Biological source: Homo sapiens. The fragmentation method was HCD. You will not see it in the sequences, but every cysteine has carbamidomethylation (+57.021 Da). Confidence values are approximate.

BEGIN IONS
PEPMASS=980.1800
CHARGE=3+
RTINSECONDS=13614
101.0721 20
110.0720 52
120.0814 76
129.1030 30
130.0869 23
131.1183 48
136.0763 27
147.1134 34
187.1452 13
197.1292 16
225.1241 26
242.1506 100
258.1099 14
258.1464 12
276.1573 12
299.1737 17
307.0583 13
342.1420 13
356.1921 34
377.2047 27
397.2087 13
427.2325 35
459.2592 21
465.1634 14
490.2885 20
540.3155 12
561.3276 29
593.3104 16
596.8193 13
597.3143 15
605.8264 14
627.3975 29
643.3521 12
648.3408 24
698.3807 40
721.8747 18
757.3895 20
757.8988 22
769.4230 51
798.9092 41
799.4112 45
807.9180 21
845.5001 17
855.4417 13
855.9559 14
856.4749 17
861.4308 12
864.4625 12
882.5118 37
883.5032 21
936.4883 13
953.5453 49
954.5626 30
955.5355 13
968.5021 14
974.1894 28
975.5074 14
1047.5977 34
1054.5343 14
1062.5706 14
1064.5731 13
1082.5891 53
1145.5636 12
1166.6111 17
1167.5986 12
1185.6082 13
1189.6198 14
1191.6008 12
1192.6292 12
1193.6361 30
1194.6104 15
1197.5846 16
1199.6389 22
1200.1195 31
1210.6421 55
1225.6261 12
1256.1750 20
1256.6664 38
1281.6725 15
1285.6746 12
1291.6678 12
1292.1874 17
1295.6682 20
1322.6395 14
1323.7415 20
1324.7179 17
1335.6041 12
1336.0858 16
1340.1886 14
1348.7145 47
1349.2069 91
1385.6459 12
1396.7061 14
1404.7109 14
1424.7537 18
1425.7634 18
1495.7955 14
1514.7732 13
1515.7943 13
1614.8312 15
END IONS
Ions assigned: 147.1134 y1 +K, 276.1573 y2 +E, 377.2047 y3 +T, 490.2885 y4 +L, 561.3276 y5 +A, 698.3807 y6 +H, 769.4230 y7 +A, 882.5118 y8 +L, 953.5453 y9 +A, 1082.5891 y10 +E, 1324.7179 y12 +LQ(+0.98), 1425.7634 y13 +T, 936.4883 y17 2+, 1200.1195 y21 2+, 1256.6664 y22 2+ +L, 1292.1874 y23 2+ +A, 1349.2069 y24 2+ +N, 242.1506 b2 +LQ, 356.1921 b3 +N, 427.2325 b4 +A, 540.3155 b5 +L, 1295.6682 b11, 648.3408 b11 2+, 721.8747 b12 2+ +F, 757.3895 b13 2+ +A, 1614.8312 b14 +T, 807.9180 b14 2+, 864.4625 b15 2+ +L, 1189.6198 b21 2+, 1281.6725 b23 2+ +AL, 1396.7061 b25 2+ +TE, 129.1030 y1-H2O, 130.0869 y1-NH3, 258.1464 y2-H2O, 1064.5731 y10-H2O, 1193.6361 y11-H2O, 1194.6104 y11-NH3, 597.3143 y11-H2O 2+, 1191.6008 y21-NH3 2+, 1340.1886 y24-H2O 2+, 1404.7109 y25-NH3 2+, 225.1241 b2-NH3, 798.9092 b14-H2O 2+, 799.4112 b14-NH3 2+, 855.9559 b15-NH3 2+, 974.1894 parent-H2O 3+, 258.1099 int EQ, 299.1737 int NAL, 101.0721 immonium Q, 110.0720 immonium H, 120.0814 immonium F
Peptide: LQNALNEQRVEFATLQ(+0.98)EALAHALTEK, 0.95
Modified residues: deamidation on Q16; Elemental formula: C128H208N36O43; Precursor mass error: -0.5 ppm; Intensity explained: 62%; Source protein: Nuclear mitotic apparatus protein 1 (NUMA1, Q14980); Residues: 1034-1059; Protein's organism: Homo sapiens; Observed mass: 2937.518 Da; Stretches of unproven order: L1-Q2, N6-R9, V10-E11